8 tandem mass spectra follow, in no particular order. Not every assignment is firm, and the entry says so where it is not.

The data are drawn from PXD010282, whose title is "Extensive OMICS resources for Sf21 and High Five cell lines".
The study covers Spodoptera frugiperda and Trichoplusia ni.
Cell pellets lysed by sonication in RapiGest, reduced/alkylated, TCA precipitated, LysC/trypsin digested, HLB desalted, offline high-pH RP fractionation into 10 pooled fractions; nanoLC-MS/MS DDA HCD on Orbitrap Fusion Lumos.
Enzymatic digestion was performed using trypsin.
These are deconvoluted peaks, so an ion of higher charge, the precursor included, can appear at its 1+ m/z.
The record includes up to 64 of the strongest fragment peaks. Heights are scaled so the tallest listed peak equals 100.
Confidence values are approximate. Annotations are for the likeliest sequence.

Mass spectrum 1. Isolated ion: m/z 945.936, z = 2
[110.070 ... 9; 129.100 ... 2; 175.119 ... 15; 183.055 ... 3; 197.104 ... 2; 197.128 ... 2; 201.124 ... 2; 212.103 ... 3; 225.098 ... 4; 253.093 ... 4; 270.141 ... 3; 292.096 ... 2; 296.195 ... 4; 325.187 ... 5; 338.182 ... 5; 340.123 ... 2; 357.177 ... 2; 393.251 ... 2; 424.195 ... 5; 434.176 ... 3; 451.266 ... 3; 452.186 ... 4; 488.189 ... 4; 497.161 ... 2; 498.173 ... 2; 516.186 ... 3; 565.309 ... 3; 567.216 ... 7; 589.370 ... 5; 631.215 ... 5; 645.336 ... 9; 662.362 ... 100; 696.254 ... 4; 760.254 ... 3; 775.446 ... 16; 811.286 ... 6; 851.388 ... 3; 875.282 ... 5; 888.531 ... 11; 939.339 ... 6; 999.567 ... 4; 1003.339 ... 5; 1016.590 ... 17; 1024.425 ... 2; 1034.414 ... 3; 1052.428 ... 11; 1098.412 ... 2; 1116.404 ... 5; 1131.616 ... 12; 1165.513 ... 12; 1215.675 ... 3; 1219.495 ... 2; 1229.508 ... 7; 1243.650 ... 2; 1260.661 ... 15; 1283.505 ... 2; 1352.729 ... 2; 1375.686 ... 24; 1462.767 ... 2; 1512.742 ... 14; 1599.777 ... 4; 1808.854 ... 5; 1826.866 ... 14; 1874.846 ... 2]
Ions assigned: immonium H = 110.070; y1+ = 175.119; internal-SH-CO = 197.104; internal-PN = 212.103; internal-SH = 225.098; internal-HD = 253.093; b3+ = 292.096; internal-IPN = 325.187; y2+ = 338.182; internal-SHD = 340.123; internal-DQL = 357.177; y3+ = 451.266; b5-CH4SO+ = 452.186; a5+ = 488.189; internal-HDED = 497.161; b5-H2O+ = 498.173; b5+ = 516.186; y4+ = 565.309; b6-CH4SO+ = 567.216; b6+ = 631.215; y5-NH3+ = 645.336; y5+ = 662.362; b7-CH4SO+ = 696.254; b7+ = 760.254; y6+ = 775.446; b8-CH4SO+ = 811.286; b8+ = 875.282; y7+ = 888.531; b9-CH4SO+ = 939.339; y8-NH3+ = 999.567; b9+ = 1003.339; y8+ = 1016.590; b10-CH4SO+ = 1052.428; b10-H2O+ = 1098.412; y9+ = 1131.616; b11-CH4SO+ = 1165.513; b11+ = 1229.508; y10+ = 1260.661; y11+ = 1375.686; y12+ = 1512.742; y13+ = 1599.777
Top hit: SGM(ox)SHDEDQLIPNLYR
Confidence in the match: secure, 99%
Mods: oxidation on M3

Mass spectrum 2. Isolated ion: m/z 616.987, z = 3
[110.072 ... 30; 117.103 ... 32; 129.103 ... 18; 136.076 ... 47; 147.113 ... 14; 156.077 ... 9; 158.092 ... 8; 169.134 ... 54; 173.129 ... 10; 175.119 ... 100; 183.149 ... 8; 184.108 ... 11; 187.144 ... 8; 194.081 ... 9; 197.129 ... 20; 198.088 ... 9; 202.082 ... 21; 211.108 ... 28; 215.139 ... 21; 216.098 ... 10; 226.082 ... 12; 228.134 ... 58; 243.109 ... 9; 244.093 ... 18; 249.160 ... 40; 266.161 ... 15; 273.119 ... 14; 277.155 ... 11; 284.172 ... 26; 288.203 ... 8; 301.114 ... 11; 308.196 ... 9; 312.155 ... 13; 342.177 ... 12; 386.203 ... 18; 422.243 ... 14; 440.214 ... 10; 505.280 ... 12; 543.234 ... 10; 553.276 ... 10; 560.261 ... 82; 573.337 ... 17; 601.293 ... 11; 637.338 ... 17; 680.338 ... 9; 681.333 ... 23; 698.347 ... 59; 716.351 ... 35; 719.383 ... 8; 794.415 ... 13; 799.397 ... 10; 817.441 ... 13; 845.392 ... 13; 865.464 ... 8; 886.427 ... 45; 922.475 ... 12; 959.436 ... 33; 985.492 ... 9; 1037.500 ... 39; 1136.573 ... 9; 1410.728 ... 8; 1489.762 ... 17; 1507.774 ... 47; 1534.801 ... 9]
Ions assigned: immonium H = 110.072; y1-H2O+ = 129.103; y1+ = 147.113; b2-NH3+ = 211.108; b2+ = 228.134; y2-H2O+ = 266.161; y2+ = 284.172; internal-PPL = 308.196; b3+ = 342.177; internal-NPPL = 422.243; y5+ = 601.293; y6-H2O+ = 680.338; y6+ = 698.347; y7+ = 799.397; y8+ = 886.427; y9+ = 985.492; y13+ = 1410.728; y14-H2O+ = 1489.762; y14+ = 1507.774
Top hit: VQNPPLNTVSTPTSEHK
Confidence in the match: secure, 99%
Mods: none

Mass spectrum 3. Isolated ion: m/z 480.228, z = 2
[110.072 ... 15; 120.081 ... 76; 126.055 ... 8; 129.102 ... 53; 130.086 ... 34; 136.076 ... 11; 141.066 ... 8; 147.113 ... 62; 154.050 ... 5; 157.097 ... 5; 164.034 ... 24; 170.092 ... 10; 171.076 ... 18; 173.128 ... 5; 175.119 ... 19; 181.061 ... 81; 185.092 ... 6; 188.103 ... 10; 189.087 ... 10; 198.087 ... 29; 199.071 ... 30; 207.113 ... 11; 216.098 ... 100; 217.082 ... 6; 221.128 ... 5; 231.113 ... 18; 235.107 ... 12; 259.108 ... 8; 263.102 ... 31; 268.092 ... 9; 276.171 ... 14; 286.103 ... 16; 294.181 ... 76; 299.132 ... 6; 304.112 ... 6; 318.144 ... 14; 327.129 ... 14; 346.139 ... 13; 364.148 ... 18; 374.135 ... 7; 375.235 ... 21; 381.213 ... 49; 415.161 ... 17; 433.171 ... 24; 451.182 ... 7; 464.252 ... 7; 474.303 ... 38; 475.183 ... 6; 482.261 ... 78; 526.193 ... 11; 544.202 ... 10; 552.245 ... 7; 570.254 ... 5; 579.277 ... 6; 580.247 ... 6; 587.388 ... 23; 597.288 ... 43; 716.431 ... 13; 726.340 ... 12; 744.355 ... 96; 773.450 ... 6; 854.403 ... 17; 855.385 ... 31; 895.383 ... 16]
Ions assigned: immonium F = 120.081; y1-H2O+ = 129.102; y1-NH3+ = 130.086; y1+ = 147.113; internal-TS-H2O = 171.076; a2+ = 188.103; internal-TS = 189.087; b2-H2O+ = 198.087; b2-NH3+ = 199.071; internal-SF-CO = 207.113; b2+ = 216.098; internal-DT = 217.082; internal-SF = 235.107; internal-FD = 263.102; y2-H2O+ = 276.171; internal-DTS-H2O = 286.103; y2+ = 294.181; internal-DTS = 304.112; b3-NH3+ = 346.139; internal-FDT = 364.148; y3+ = 381.213; internal-FDTS = 451.182; y4-H2O+ = 464.252; y4+ = 482.261; y5-H2O+ = 579.277; y5+ = 597.288; y6-H2O+ = 726.340; y6+ = 744.355; y7-H2O+ = 854.403; y7-NH3+ = 855.385
Top hit: SQFDTSFK
Confidence in the match: secure, 99%
Mods: none

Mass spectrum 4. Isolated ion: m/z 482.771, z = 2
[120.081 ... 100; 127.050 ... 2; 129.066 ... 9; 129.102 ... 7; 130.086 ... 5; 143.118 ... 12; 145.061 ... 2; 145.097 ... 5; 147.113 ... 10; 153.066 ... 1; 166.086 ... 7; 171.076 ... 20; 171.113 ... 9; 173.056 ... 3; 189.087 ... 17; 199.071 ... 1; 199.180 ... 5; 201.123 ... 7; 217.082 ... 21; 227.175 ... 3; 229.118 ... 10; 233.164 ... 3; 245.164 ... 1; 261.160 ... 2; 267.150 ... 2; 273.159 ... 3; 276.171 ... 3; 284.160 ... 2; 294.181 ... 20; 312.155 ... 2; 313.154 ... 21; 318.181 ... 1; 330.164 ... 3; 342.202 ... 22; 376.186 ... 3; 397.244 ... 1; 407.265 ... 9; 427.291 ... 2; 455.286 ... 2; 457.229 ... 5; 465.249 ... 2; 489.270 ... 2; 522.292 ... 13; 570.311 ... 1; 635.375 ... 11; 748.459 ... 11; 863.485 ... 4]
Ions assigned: immonium F = 120.081; y1-H2O+ = 129.102; y1-NH3+ = 130.086; y1+ = 147.113; a2+ = 189.087; b2-H2O+ = 199.071; internal-LI-CO = 199.180; internal-DL-CO = 201.123; b2+ = 217.082; internal-LI = 227.175; internal-DL = 229.118; internal-LF-CO = 233.164; internal-LF = 261.160; y2-H2O+ = 276.171; y2+ = 294.181; b3-H2O+ = 312.155; b3+ = 330.164; internal-DLI = 342.202; internal-DLF = 376.186; y3+ = 407.265; internal-LIDL = 455.286; internal-DLID = 457.229; internal-IDLF = 489.270; y4+ = 522.292; y5+ = 635.375; y6+ = 748.459; y7+ = 863.485
Top hit: TDLIDLFK
Confidence in the match: uncertain, 50%
Alternative assignments: TDLLDLFK (uncertain, 50%)

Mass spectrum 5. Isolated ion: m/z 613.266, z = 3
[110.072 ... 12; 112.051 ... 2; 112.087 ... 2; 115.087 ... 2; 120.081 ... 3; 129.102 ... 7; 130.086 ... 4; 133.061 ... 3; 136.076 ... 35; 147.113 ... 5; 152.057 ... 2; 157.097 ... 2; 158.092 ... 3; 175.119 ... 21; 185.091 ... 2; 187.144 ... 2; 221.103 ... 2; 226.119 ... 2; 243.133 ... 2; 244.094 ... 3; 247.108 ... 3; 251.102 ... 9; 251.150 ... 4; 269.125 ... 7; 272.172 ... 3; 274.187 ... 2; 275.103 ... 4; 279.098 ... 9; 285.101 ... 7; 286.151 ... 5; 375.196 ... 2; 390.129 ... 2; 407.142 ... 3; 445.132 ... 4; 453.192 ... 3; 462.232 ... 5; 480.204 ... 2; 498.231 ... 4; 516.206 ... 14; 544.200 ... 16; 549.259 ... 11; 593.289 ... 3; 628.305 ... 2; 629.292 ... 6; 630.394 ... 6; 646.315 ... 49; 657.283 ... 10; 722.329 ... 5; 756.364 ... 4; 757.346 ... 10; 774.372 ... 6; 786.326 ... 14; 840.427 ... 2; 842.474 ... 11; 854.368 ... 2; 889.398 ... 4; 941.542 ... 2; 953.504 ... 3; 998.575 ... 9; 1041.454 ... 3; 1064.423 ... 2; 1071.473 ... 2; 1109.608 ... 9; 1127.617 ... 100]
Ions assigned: immonium H = 110.072; immonium R-NH3 = 112.087; immonium Y = 136.076; internal-PS-CO = 157.097; y1-NH3+ = 158.092; y1+ = 175.119; internal-PS = 185.091; b2-CH4SO+ = 221.103; internal-QP = 226.119; internal-IE = 243.133; internal-DQ = 244.094; internal-YD-CO = 251.102; internal-YD = 279.098; b2+ = 285.101; y2-H2O+ = 286.151; y3+ = 375.196; internal-M(ox)C(cam)V = 407.142; b3+ = 445.132; y4+ = 462.232; b4-CH4SO+ = 480.204; a4+ = 516.206; b4+ = 544.200; y5+ = 549.259; b5-CH4SO+ = 593.289; y6-H2O+ = 628.305; y6-NH3+ = 629.292; y6+ = 646.315; b5+ = 657.283; b6-CH4SO+ = 722.329; y7-H2O+ = 756.364; y7-NH3+ = 757.346; y7+ = 774.372; b6+ = 786.326; y8+ = 889.398; b8+ = 1064.423
Top hit: HM(ox)C(cam)VIEYDQPSSAER
Confidence in the match: secure, 99%
Mods: oxidation on M2 and carbamidomethylation on C3

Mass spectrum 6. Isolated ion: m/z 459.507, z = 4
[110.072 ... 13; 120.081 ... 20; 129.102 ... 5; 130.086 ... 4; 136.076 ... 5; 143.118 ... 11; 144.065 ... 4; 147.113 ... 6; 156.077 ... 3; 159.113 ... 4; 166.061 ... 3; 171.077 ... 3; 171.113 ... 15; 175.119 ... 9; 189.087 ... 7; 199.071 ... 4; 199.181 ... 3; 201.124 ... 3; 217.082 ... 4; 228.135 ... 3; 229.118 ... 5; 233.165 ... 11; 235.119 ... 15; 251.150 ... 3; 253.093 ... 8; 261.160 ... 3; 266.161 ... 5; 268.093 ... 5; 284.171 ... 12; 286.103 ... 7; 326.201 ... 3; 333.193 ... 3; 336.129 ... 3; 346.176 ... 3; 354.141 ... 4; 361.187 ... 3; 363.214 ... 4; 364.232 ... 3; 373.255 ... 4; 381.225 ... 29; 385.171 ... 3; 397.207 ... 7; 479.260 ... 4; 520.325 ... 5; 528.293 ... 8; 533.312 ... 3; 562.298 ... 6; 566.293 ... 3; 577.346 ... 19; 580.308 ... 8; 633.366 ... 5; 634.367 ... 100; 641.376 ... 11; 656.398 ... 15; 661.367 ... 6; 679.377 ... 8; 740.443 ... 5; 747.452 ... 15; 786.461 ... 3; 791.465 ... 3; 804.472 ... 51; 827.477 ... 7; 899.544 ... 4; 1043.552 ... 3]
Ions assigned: immonium H = 110.072; immonium F = 120.081; y1-H2O+ = 129.102; y1-NH3+ = 130.086; y1+ = 147.113; a2+ = 199.181; y2-H2O+ = 266.161; y2+ = 284.171; internal-HDT-H2O = 336.129; internal-HDT = 354.141; y3-H2O+ = 363.214; b3+ = 364.232; y3+ = 381.225; b4+ = 479.260; y4+ = 528.293; b5-H2O+ = 562.298; b5+ = 580.308; y5+ = 641.376; b6-H2O+ = 661.367; b6+ = 679.377; y6+ = 740.443; y7+ = 827.477; y9+ = 1043.552
Top hit: LIHDTVIDTSVLFPHK
Confidence in the match: secure, 99%
Mods: none

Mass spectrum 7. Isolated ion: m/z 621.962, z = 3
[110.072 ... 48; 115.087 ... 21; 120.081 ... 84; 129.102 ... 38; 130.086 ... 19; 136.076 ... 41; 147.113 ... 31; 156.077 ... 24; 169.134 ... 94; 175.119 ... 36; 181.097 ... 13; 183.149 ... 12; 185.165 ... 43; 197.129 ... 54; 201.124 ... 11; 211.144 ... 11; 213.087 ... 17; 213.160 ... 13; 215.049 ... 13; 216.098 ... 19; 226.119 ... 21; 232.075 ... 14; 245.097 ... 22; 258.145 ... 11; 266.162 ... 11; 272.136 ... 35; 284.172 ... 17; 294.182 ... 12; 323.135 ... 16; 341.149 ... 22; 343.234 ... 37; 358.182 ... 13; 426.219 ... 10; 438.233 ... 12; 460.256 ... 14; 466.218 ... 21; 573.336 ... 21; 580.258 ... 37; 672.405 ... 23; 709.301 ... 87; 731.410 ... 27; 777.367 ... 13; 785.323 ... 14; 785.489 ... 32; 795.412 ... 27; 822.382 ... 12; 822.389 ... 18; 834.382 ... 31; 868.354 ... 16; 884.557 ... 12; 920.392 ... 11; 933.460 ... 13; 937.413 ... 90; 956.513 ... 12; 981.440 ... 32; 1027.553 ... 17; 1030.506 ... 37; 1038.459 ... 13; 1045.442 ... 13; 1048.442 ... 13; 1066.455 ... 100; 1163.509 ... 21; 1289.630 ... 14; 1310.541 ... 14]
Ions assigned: immonium H = 110.072; immonium F = 120.081; y1-H2O+ = 129.102; y1-NH3+ = 130.086; immonium Y = 136.076; y1+ = 147.113; b2+ = 232.075; y2-H2O+ = 266.162; y2+ = 284.172; y7-NH3+ = 933.460; y10+ = 1289.630
Top hit: AC(cam)ETLPQNYNFEIHK
Confidence in the match: probable, 90%
Mods: carbamidomethylation on C2

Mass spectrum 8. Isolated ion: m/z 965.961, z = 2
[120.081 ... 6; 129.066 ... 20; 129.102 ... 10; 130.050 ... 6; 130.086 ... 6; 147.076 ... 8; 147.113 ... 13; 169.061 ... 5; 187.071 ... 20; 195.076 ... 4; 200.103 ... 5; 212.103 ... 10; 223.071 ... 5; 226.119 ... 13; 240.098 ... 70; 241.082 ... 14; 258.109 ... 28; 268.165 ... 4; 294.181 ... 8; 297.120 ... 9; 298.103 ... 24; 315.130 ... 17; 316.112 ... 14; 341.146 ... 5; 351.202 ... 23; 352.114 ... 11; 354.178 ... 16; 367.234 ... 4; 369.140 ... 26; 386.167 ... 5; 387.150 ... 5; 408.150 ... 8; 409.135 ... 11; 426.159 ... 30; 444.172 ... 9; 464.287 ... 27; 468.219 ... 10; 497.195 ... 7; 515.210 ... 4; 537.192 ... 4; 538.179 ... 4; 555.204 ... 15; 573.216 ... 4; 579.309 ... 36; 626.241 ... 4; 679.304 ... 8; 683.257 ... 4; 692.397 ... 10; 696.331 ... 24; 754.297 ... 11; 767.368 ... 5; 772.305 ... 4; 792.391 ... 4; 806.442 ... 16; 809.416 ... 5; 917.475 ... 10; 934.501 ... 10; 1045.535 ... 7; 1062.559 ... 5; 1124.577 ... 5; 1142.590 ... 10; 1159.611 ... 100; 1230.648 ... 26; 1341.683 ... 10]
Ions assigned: immonium F = 120.081; y1-H2O+ = 129.102; y1-NH3+ = 130.086; y1+ = 147.113; internal-EG-H2O = 169.061; internal-EG = 187.071; internal-QA = 200.103; internal-PQ = 226.119; b2-H2O+ = 240.098; b2-NH3+ = 241.082; b2+ = 258.109; y2+ = 294.181; internal-QEG-H2O = 297.120; internal-EGE-H2O = 298.103; internal-QEG = 315.130; internal-EGE = 316.112; y3+ = 351.202; internal-PQQ = 354.178; b3-H2O+ = 369.140; internal-GEQA = 386.167; b3+ = 387.150; b4-H2O+ = 426.159; b4+ = 444.172; y4+ = 464.287; internal-PQQN = 468.219; b5-H2O+ = 555.204; b5+ = 573.216; y5+ = 579.309; b6-H2O+ = 683.257; y6+ = 692.397; internal-PQQNLD = 696.331; b7-H2O+ = 754.297; b7+ = 772.305; y7+ = 806.442; y8-NH3+ = 917.475; y8+ = 934.501; y9-NH3+ = 1045.535; y9+ = 1062.559; y10-NH3+ = 1142.590; y10+ = 1159.611; y11+ = 1230.648; y12-NH3+ = 1341.683
Top hit: EQEGEQAPQQNLDLGFK
Confidence in the match: secure, 99%
Mods: none